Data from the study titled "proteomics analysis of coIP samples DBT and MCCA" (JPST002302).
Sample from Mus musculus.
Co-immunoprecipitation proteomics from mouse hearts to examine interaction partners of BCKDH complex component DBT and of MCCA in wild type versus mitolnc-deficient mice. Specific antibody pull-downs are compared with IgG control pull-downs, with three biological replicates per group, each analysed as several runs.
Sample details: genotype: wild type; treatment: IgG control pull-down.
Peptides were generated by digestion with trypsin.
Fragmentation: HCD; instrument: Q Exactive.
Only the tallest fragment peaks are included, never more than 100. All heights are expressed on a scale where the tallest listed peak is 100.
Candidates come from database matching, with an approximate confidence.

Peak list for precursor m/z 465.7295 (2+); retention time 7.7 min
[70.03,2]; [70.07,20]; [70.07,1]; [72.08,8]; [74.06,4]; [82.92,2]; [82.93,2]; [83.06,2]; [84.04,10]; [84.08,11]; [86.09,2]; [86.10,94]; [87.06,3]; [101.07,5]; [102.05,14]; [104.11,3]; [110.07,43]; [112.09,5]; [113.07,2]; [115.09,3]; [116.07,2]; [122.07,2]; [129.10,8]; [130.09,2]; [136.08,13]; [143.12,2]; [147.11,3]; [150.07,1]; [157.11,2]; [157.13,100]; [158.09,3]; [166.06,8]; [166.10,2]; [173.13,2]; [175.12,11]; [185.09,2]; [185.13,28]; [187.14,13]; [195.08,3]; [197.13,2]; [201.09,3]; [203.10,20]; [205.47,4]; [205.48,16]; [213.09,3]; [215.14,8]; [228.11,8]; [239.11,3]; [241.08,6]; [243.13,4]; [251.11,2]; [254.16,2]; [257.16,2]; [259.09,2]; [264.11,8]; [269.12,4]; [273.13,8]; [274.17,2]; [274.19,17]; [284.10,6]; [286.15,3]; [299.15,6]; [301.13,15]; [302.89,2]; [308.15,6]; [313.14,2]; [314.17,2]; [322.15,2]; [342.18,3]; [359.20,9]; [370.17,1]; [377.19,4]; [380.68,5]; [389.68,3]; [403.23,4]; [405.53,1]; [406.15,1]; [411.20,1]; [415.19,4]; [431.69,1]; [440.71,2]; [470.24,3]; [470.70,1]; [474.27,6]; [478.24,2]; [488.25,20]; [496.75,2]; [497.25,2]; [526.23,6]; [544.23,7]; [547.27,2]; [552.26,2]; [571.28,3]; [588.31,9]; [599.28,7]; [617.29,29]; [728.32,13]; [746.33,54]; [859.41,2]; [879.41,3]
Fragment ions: 157.13 [a2] | 86.10 [Imm-L/I] | 746.33 [y6] | 617.29 [y5] | 185.13 [b2] | 70.07 [Imm-P] | 488.25 [y4] | 203.10 [y2] | 102.05 [Imm-E] | 728.32 [y6-H2O] | 84.04 [Imm-E-H2O] | 359.20 [y3] | 215.14 [LE-CO internal] | 599.28 [y5-H2O] | 544.23 [EEER internal] | 241.08 [EE-H2O internal] | 112.09 [Imm-R-NH3] | 415.19 [EER internal] | 243.13 [LE internal] | 342.18 [y3-NH3] | 470.24 [y4-H2O] | 286.15 [ER internal] | 314.17 [b3] | 259.09 [EE internal] | 859.41 [y7] | 254.16 [RP internal] | 185.09 [y2-H2O]
Putative peptide: ALEEERPS
Conf.: very strong
Modified residues: none; Elemental formula: C38H63N11O16; Error: -1.0 ppm; Cleavages seen: 6 of 7; Protein: Ribonuclease inhibitor (Rnh1, Q91VI7); Measured neutral mass: 929.444 Da; Order not fixed by the main ion series: P7-S8